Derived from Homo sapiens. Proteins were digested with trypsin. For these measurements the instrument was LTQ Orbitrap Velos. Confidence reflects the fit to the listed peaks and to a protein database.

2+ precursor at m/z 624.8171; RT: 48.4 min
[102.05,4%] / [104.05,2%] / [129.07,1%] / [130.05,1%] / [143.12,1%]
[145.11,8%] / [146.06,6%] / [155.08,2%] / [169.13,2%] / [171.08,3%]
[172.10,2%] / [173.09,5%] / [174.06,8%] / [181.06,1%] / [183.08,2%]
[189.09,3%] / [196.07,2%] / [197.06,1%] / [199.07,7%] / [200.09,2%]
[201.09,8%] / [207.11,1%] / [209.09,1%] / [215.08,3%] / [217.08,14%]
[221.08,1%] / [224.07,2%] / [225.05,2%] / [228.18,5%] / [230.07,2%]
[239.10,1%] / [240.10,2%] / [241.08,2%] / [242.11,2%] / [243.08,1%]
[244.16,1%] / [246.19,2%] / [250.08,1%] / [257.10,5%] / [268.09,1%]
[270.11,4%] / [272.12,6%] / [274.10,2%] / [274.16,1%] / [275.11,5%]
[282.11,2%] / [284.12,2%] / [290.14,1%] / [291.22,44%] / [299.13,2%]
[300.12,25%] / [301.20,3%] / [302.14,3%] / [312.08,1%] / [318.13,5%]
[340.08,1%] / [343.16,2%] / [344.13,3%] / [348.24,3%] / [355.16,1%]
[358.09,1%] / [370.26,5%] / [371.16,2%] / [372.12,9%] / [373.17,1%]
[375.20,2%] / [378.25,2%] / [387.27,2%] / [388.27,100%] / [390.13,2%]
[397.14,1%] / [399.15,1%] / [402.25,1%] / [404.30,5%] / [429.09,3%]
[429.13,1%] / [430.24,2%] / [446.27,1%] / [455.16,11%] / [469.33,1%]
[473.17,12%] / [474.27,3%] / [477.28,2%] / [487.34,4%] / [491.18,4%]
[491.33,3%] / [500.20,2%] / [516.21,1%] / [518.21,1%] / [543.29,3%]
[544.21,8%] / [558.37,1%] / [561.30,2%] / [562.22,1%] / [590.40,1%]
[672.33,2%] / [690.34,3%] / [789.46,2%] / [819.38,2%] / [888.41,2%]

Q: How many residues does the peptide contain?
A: Number of residues: 10.

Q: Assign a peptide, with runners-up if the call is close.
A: [Acetyl]-MTDTAEAVPK[iTRAQ4plex]
Probability correct: 0.99

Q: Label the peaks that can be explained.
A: E immonium at 102.05, M immonium at 104.05, a1 at 146.06, internal-TA-H2O at 155.08, internal-TA at 173.09, b1 at 174.06, internal-AE-H2O at 183.08, internal-TD-CO at 189.09, internal-TD-H2O at 199.07, internal-AE at 201.09, internal-TD at 217.08, b2-H2O at 257.10, internal-AEA at 272.12, b2 at 275.11, internal-TAE-H2O at 284.12, y1 at 291.22, internal-TDT-H2O at 300.12, internal-TAE at 302.14, internal-TDT at 318.13, y2-H2O at 370.26, b3-H2O at 372.12, internal-TAEA at 373.17, y2 at 388.27, b3 at 390.13, y3-H2O at 469.33, b4-H2O at 473.17, y3 at 487.34, b4 at 491.18, b5-H2O at 544.21, y4 at 558.37, b5 at 562.22

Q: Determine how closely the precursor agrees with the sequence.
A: The deviation from the calculated m/z of 624.8167 is +0.6 ppm.

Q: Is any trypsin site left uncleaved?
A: No.

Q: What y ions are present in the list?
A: y1, y2, y3 and y4.

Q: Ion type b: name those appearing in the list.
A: b1, b2, b3, b4 and b5.